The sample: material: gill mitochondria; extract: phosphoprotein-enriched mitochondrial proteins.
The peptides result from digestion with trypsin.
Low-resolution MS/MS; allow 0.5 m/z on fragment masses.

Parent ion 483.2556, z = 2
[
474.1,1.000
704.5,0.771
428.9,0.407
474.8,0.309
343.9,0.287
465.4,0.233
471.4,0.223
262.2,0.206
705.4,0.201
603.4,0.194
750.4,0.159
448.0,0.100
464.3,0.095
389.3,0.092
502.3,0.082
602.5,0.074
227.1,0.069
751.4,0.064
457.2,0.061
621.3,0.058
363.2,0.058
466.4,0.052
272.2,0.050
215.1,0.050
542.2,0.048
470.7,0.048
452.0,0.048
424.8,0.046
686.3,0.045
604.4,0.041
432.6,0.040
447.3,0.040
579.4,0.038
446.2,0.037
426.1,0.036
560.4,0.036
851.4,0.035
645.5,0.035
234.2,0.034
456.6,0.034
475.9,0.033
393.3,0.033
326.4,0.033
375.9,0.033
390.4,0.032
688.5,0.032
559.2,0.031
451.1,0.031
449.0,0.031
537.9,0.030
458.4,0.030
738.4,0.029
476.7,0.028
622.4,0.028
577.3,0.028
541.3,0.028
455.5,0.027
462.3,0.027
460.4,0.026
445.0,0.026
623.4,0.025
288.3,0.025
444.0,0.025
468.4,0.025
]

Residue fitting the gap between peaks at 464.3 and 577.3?
Taking the difference yields 113.0, in agreement with leucine or isoleucine (L/I), residue mass 113.1.

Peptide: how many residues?
It contains 8 residues.

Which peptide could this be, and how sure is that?
TC(cam)TTITLR (90%); TC(cam)TTLTLR (10%)

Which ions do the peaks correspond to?
a2 = 234.2, b2 = 262.2, y2 = 288.3, y6-H2O++ = 343.9, b3 = 363.2, y3 = 389.3, y3 isotope = 390.4, b4-H2O = 446.2, b4 = 464.3, prec-H2O++ = 474.1, y4 = 502.3, b5 = 577.3, y5 = 603.4, y5 isotope = 604.4, y6 = 704.5, y6 isotope = 705.4

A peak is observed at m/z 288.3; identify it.
m/z 288.3 is assigned as y2, that is, the last 2 residues (LR), charge 1+.

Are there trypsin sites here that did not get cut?
No.

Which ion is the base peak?
You are looking at prec-H2O++ at m/z 474.1, which corresponds to the whole peptide after loss of water.